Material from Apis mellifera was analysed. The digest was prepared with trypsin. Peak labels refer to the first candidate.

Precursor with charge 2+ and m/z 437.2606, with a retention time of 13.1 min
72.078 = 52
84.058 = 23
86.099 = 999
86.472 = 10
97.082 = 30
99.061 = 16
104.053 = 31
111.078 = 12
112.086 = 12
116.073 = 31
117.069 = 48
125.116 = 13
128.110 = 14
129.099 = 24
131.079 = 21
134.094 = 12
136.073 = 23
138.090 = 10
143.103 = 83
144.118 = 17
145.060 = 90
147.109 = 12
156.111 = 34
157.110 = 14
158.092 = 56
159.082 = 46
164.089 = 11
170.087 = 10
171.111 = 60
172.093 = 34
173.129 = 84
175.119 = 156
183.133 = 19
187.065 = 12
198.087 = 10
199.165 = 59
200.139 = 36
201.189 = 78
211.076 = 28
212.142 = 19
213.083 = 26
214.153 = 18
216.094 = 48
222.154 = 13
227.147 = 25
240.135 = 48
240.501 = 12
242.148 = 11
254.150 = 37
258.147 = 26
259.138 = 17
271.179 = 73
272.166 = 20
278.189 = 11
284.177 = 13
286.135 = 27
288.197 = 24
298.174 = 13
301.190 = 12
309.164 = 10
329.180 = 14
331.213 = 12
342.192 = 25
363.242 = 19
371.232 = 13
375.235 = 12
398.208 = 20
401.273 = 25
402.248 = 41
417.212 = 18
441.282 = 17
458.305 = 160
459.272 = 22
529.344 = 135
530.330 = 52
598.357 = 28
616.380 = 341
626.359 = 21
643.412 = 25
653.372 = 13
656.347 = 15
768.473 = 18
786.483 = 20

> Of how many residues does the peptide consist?
Residue count: 9.

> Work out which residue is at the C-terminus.
The residue is arginine (R).

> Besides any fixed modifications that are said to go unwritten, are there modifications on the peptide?
No reportable modification.

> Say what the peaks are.
175.119: y1+, 288.197: y2+, 401.273: y3+, 458.305: y4+, 529.344: y5+, 616.380: y6+, 786.483: y8+, 145.060: b2+, 258.147: b3+, 157.110: y1-H2O+, 158.092: y1-NH3+, 271.179: y2-NH3+, 441.282: y4-NH3+, 598.357: y6-H2O+, 768.473: y8-H2O+, 240.135: b3-H2O+, 398.208: b5-H2O+, 117.069: a2+, 171.111: internal GL, 198.087: internal SAG-H2O, 216.094: internal SAG, 242.148: internal AGL, 329.180: internal GLSA, 86.099: imm L/I, 112.086: imm R-NH3

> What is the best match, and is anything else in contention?
SGLSAGLLR (very strong)

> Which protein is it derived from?
Mitochondrial 2-oxoglutarate/malate carrier protein (552016, A0A7M7RB38), residues 64 to 72 (not unique: other genes encoding it, 1).